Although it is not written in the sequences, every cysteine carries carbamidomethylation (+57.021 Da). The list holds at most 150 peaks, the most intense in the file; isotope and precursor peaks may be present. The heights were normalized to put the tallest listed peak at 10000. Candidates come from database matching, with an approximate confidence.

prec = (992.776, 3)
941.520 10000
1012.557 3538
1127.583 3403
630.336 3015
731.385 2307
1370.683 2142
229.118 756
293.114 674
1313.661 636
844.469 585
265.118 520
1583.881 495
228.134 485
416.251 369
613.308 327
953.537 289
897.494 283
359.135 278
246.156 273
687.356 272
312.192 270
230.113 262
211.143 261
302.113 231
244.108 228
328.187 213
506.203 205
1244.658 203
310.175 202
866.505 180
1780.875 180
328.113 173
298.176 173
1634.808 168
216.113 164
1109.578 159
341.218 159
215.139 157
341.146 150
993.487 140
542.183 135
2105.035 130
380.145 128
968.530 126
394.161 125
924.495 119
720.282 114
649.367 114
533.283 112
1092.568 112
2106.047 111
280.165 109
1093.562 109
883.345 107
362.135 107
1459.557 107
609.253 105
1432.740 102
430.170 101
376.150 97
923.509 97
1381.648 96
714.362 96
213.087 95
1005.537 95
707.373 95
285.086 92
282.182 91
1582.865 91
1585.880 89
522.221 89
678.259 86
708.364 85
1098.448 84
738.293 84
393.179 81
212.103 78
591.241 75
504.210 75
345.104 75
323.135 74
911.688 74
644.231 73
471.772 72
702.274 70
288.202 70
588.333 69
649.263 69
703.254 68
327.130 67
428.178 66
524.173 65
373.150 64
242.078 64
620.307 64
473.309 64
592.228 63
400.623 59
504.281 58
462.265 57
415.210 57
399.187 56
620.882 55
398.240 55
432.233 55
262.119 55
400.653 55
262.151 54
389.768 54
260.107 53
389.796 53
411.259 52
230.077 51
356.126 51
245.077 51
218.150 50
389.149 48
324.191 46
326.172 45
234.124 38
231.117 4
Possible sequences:
  YETQSEYGGTDNNFGWDAPITPTWAR: 0.99
Modifications: none
Theoretical neutral mass: 2975.2998 Da
Cleavages seen: 17 of 25
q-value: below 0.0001
Observed mass: 2975.306 Da
Residues whose order the peaks leave open: Y1-E2, Y7-N13, A25-R26
What each peak is:
mz,ion
246.156,y_2
432.233,y_3
533.283,y_4
630.336,y_5
731.385,y_6
844.469,y_7
941.520,y_8
1012.557,y_9
1127.583,y_10
1313.661,y_11
1370.683,y_12
293.114,b_2
394.161,b_3
522.221,b_4
609.253,b_5
738.293,b_6
1459.557,b_13
415.210,y_3-NH3
613.308,y_5-NH3
714.362,y_6-NH3
923.509,y_8-H2O
924.495,y_8-NH3
1109.578,y_10-H2O
376.150,b_3-H2O
504.210,b_4-H2O
591.241,b_5-H2O
592.228,b_5-NH3
720.282,b_6-H2O
883.345,b_7-H2O
265.118,a_2
211.143,int. PI
212.103,int. TQ-H2O
215.139,int. IT
216.113,int. GW-CO
230.077,int. DN
230.113,int. TQ
234.124,int. NF-CO
244.108,int. GW
262.119,int. NF
282.182,int. API
302.113,int. WD
312.192,int. PIT
359.135,int. GWD
362.135,int. SEY-H2O
373.150,int. WDA
380.145,int. SEY
430.170,int. GWDA
506.203,int. FGWD
231.117,int. TQ M+1

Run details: The sample originates from Schistosoma mansoni. The peptides result from digestion with trypsin.